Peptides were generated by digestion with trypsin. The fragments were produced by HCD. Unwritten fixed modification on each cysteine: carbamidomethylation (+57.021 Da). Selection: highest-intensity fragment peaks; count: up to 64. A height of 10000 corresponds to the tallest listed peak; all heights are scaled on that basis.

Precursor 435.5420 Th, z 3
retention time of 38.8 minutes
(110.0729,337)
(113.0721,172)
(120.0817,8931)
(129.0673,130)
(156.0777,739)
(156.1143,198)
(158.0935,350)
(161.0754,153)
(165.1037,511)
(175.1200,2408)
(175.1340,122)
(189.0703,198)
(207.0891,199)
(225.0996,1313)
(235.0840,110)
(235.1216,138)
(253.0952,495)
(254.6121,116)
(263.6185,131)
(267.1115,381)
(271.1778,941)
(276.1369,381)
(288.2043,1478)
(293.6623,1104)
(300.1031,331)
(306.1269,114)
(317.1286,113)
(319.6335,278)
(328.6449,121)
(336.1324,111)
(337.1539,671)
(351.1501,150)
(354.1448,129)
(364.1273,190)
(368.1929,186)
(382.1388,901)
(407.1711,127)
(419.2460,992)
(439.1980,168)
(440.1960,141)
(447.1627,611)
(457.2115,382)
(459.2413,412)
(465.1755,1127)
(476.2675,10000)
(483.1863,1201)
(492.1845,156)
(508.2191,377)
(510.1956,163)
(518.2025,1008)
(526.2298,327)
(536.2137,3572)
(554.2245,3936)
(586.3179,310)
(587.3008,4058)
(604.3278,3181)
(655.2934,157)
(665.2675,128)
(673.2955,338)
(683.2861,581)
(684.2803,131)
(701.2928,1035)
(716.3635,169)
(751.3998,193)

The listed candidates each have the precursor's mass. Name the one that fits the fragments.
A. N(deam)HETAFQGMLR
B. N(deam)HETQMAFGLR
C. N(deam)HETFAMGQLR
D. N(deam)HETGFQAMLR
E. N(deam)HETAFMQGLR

A - N(deam)HETAFQGMLR. Per candidate, the matched b and y ions number 12 for A, 7 for B, 8 for C, 6 for D and 10 for E.

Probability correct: 0.99
Interpreted peaks:
110.0729 imm. H
120.0817 imm. F
158.0935 y1-NH3
161.0754 int(GM-CO)
175.1200 y1
189.0703 int(GM)
225.0996 a2
235.0840 b2-H2O
253.0952 b2
267.1115 int(HE)
271.1778 y2-NH3
276.1369 int(FQ)
288.2043 y2
317.1286 int(QGM)
351.1501 b6(2+)
354.1448 a3
364.1273 b3-H2O
382.1388 b3
419.2460 y3
439.1980 int(HETA)
459.2413 y4-NH3
465.1755 b4-H2O
476.2675 y4
483.1863 b4
526.2298 a5
536.2137 b5-H2O
554.2245 b5
587.3008 y5-NH3
604.3278 y5
673.2955 a6
683.2861 b6-H2O
701.2928 b6
751.3998 y6